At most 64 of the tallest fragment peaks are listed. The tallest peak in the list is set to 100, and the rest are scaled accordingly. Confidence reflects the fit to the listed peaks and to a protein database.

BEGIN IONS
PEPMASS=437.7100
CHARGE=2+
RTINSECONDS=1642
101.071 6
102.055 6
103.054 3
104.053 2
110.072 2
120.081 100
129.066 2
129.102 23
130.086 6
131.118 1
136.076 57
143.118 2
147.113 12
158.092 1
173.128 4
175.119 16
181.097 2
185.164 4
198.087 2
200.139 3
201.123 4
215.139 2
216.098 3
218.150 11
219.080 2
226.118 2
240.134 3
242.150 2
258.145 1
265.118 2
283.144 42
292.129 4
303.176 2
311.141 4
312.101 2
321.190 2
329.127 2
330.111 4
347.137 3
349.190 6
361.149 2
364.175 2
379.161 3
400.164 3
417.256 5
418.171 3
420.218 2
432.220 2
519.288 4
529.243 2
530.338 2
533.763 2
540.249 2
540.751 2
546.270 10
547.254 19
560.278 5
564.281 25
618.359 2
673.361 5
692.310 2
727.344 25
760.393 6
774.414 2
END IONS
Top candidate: FYQSMAK [95%]
Modifications: none
Elemental formula: C40H59N9O11S
Theoretical neutral mass: 873.4055 Da
Share of listed intensity explained: 77%
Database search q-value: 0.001
Protein match: Endoplasmin homolog (AXG93_4324s1130, A0A176VZX9)
Taxon: Marchantia polymorpha
Labelled peaks:
immonium Q 101.071
immonium M 104.053
immonium F 120.081
y1-H2O 129.102
y1-NH3 130.086
immonium Y 136.076
y1 147.113
int. QS-H2O 198.087
y2-H2O 200.139
y2-NH3 201.123
int. QS 216.098
y2 218.150
int. SM 219.080
a2 283.144
int. YQ 292.129
b2 311.141
int. QSM-H2O 329.127
int. QSM 347.137
y3 349.190
int. YQS-H2O 361.149
y6²⁺ 364.175
int. YQS 379.161
y5-H2O 546.270
y5-NH3 547.254
y5 564.281
y6 727.344

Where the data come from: The material is from Marchantia polymorpha. Experimental condition: run type: fraction series; material: thallus with rhizoids; pooled conditions: Tak-1, Tak-2, Mpfer-1, Mpmri-1; extract: strong cation exchange fractionation; fraction: SCX fraction 7. Digestion protease: trypsin. The instrument was Q Exactive Plus, and the fragmentation method was HCD.